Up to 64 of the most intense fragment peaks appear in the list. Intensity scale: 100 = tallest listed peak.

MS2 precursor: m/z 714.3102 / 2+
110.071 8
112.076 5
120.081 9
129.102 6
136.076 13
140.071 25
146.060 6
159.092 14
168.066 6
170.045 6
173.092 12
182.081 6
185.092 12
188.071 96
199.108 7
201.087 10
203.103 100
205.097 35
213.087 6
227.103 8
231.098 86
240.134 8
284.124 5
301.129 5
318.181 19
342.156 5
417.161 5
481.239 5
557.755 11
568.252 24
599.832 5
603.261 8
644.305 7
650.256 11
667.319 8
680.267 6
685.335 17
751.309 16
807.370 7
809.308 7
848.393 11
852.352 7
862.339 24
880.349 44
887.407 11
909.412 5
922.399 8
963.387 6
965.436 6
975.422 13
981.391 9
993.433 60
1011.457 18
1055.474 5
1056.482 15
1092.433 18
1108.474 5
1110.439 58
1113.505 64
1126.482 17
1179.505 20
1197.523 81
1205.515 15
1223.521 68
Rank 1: TEADYYHTELW
Confidence: very high, 99%
Mods: none
Molecular formula: C66H86N14O22
Observed mass: 1426.606 Da
Order taken from the database: T1-E2
Annotated peaks:
* 203.103 = a(2)
* 231.098 = b(2)
* 1197.523 = y(9)
* 1223.521 = b(10)
* 1110.439 = b(9)
* 880.349 = b(7)
* 205.097 = y(1)
* 862.339 = b(7)-H2O
* 1179.505 = y(9)-H2O
* 318.181 = y(2)
* 1092.433 = b(9)-H2O
* 1011.457 = y(7)
* 1126.482 = y(8)
* 685.335 = y(5)
* 1205.515 = b(10)-H2O
* 159.092 = immonium W
* 136.076 = immonium Y
* 173.092 = internal EA-CO
* 848.393 = y(6)
* 201.087 = internal EA
* 981.391 = b(8)
* 110.071 = immonium H
* 667.319 = y(5)-H2O
* 603.261 = b(10)-H2O++
* 852.352 = a(7)
* 963.387 = b(8)-H2O
* 213.087 = b(2)-H2O
* 417.161 = b(4)
* 284.124 = b(3)-H2O
* 301.129 = internal YH
* 481.239 = internal HTEL
* 1108.474 = y(8)-H2O

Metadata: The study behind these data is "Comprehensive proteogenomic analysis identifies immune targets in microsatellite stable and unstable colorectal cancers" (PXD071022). Sample from Homo sapiens. Sample details: material: primary tumor tissue (colon); clinical group: colorectal signet ring cell carcinoma; extract: HLA class I peptides (W6/32 immunoprecipitation). The peptides went into the measurement without being digested by a protease. The measurements were made on Orbitrap Ascend.